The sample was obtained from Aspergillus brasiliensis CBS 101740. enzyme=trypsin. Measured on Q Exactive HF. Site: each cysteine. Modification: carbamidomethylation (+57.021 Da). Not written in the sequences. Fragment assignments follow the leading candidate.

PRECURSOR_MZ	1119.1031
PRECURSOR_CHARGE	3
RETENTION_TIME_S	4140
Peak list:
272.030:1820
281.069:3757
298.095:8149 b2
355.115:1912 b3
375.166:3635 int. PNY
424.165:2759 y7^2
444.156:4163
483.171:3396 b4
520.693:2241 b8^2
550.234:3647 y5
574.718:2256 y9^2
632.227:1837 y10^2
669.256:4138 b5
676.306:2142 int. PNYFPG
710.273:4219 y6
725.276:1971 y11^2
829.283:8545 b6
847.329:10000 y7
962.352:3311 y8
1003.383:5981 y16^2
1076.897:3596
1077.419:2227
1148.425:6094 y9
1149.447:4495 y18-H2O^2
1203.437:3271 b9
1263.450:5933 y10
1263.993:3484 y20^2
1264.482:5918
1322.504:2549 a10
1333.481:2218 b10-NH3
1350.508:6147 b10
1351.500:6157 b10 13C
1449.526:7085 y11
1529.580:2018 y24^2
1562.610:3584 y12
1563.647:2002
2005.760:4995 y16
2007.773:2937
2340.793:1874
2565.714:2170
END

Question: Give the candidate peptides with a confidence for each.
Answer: CHGQWCPNYFPGCEIWDWDHCTCGGR
Confidence: 99%